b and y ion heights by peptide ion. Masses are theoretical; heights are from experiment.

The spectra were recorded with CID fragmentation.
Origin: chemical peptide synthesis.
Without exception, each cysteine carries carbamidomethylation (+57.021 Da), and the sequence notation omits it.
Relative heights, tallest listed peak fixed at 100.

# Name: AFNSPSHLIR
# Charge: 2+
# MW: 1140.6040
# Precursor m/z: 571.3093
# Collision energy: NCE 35
175.119(6) y(1);219.113(10) b(2);288.203(9) y(2);313.193(1) y(5)^2;333.156(5) b(3);361.719(13) y(6)^2;371.169(1) b(7)^2;401.287(9) y(3);
405.235(7) y(7)^2;420.188(11) b(4);462.257(45) y(8)^2;484.253(1) b(9)^2;517.241(1) b(5);535.791(20) y(9)^2;538.346(8) y(4);604.273(1) b(6);
625.378(7) y(5);722.431(100) y(6);741.331(5) b(7);809.463(36) y(7);854.416(8) b(8);923.506(31) y(8);967.500(14) b(9);1070.574(1) y(9)
END

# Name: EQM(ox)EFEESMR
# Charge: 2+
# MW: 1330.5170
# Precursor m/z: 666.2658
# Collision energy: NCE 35
258.108(9) b(2);306.159(21) y(2);393.191(71) y(3);399.676(1) y(6)^2;405.144(61) b(3);464.197(1) y(7)^2;522.234(75) y(4);534.186(4) b(4);
537.715(100) y(8)^2;601.744(6) y(9)^2;651.277(92) y(5);681.255(5) b(5);798.345(56) y(6);810.297(2) b(6);927.388(50) y(7);939.340(2) b(7);
1026.372(4) b(8);1074.423(35) y(8);1157.413(7) b(9);1202.482(24) y(9)
END

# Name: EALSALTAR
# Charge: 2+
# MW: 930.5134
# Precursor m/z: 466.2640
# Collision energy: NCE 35
175.119(7) y(1);201.087(10) b(2);246.156(33) y(2);266.166(1) y(5)^2;309.682(3) y(6)^2;314.171(8) b(3);347.204(100) y(3);366.224(20) y(7)^2;
401.203(6) b(4);401.743(2) y(8)^2;460.288(86) y(4);472.240(1) b(5);531.325(44) y(5);585.324(5) b(6);618.357(49) y(6);686.372(2) b(7);
731.441(12) y(7);757.409(1) b(8);802.478(1) y(8)
END